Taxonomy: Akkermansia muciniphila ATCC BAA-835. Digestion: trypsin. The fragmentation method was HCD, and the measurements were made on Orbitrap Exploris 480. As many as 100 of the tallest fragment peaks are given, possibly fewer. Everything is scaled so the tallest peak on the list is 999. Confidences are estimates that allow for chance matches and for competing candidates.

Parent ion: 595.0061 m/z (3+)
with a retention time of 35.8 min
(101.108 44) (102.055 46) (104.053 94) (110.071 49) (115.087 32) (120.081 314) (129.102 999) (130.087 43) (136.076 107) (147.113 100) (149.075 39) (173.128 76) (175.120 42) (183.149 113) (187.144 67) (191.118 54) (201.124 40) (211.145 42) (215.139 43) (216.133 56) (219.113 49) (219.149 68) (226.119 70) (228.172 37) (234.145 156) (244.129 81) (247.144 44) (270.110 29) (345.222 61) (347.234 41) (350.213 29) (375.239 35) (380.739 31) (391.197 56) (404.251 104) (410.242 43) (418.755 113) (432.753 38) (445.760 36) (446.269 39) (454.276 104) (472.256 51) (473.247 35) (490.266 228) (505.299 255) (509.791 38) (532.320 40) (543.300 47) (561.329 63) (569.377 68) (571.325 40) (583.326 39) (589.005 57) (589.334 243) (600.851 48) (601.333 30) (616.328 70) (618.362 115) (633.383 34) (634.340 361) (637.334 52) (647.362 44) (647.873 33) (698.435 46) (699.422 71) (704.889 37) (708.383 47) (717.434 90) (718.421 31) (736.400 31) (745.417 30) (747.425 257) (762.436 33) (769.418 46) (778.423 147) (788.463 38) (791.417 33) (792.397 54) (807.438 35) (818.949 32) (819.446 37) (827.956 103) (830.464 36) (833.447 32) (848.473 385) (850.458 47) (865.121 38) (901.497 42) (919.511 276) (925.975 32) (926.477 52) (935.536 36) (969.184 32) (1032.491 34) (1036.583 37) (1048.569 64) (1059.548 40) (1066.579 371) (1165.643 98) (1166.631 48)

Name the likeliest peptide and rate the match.
KVFDKVFATLETGLSK
Posterior probability: 99%

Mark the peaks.
ion	m/z
a1+	101.11
Imm-E	102.06
Imm-F	120.08
y1-H2O+	129.10
y1-NH3+	130.09
y1+	147.11
internal LS-CO	173.13
internal TL-CO	187.14
internal FA-CO	191.12
internal LS	201.12
b2-NH3+	211.15
internal TL	215.14
y2-H2O+	216.13
internal FA	219.11
internal VF-CO	219.15
b2+	228.17
y2+	234.15
internal DK	244.13
internal VF	247.14
b6-H2O++	350.21
b3+	375.24
internal FDK	391.20
y4+	404.25
b7++	432.75
b4-H2O+	472.26
b4+	490.27
y5+	505.30
b9-H2O++	509.79
y11++	583.33
precursor-H2O+++	589.01
precursor-NH3+++	589.33
b5-NH3+	601.33
y6-H2O+	616.33
b5+	618.36
y6+	634.34
b6-H2O+	699.42
y13++	704.89
b6+	717.43
y7+	747.43
y14-H2O++	769.42
y14++	778.42
b15++	818.95
y15-NH3++	819.45
y15++	827.96
y8-H2O+	830.46
y8+	848.47
y9-H2O+	901.50
y9+	919.51
b8+	935.54
b9+	1036.58
y10-H2O+	1048.57
y10+	1066.58
y11+	1165.64

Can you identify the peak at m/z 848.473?
At m/z 848.473 the ion is y8+, which denotes the last 8 residues (TLETGLSK), charge 1+.